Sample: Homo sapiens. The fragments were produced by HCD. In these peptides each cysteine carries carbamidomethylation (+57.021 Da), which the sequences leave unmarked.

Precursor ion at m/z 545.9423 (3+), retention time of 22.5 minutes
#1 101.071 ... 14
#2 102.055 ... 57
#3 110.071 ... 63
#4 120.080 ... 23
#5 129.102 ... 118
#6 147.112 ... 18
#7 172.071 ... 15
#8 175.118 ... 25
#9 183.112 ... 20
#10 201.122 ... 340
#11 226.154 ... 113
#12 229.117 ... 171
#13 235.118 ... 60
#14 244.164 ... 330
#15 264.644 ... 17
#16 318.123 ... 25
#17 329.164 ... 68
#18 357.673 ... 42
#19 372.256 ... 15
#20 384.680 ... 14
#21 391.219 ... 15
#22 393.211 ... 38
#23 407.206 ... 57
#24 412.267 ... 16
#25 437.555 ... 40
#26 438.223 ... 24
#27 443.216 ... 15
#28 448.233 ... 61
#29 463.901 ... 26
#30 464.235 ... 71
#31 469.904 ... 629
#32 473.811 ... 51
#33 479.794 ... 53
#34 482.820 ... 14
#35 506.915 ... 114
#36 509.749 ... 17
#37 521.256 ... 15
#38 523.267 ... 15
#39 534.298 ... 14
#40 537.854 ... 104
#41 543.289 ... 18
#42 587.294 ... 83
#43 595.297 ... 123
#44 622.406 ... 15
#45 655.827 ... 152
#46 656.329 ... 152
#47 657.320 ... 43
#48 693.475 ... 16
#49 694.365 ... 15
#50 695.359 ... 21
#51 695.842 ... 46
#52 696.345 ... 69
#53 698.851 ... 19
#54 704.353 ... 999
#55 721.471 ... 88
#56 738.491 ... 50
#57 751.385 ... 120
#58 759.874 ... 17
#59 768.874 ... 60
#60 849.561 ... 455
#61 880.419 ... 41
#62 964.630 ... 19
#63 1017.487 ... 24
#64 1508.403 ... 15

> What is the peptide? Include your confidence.
VEPHRHEGVFICR
Probability correct: 99%

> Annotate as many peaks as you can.
704.353: y11²⁺, 469.904: y11³⁺, 201.122: a2, 229.117: b2, 656.329: y10²⁺ 13C, 655.827: y10²⁺, 595.297: y4, 751.385: y6, 587.294: y9²⁺, 696.345: y11-NH3²⁺ 13C, 110.071: immonium H, 448.233: y3, 235.118: internal PH, 768.874: y12²⁺, 102.055: immonium E, 695.842: y11-NH3²⁺, 657.320: internal PHRHE, 880.419: y7, 437.555: y10³⁺, 175.118: y1, 318.123: y2-NH3, 1017.487: y8, 120.080: immonium F, 759.874: y12-H2O²⁺, 391.219: internal PHR, 694.365: y5, 521.256: b9²⁺, 443.216: b7²⁺